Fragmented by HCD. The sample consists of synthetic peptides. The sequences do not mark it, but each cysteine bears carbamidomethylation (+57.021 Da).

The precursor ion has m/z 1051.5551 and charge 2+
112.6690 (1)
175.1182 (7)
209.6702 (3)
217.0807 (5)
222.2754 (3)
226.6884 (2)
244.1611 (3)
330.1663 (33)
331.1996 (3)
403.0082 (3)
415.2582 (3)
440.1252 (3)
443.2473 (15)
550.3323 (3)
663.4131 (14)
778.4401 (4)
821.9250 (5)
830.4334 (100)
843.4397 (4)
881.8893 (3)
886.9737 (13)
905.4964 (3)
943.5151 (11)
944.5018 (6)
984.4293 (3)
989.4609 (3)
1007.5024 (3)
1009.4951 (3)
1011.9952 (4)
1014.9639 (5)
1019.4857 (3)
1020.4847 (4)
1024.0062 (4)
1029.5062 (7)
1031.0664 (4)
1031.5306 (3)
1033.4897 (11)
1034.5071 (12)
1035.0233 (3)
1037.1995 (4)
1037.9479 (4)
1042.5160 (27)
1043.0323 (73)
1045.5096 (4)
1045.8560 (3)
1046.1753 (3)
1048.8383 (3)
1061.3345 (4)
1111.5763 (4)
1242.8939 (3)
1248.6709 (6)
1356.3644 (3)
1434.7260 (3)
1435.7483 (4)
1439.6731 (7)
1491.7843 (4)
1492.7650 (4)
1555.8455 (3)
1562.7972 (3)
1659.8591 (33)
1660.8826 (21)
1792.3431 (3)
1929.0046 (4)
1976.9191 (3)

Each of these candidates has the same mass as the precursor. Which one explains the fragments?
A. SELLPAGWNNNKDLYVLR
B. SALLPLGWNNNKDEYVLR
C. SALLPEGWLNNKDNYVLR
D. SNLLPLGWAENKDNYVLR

SELLPAGWNNNKDLYVLR (A). For the b and y ions, the match counts are 16 for A, 2 for B, 5 for C and 2 for D.

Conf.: confident, 99%
Annotation: 175.1182 [y1]; 217.0807 [b2]; 330.1663 [b3]; 443.2473 [b4]; 550.3323 [y4]; 663.4131 [y5]; 778.4401 [y6]; 821.9250 [y14-NH3++]; 830.4334 [y14++]; 886.9737 [y15++]; 943.5151 [y16++]; 1043.0323 [p-NH3++]; 1248.6709 [y10]; 1434.7260 [y11]; 1439.6731 [b13]; 1491.7843 [y12]; 1562.7972 [y13]; 1659.8591 [y14]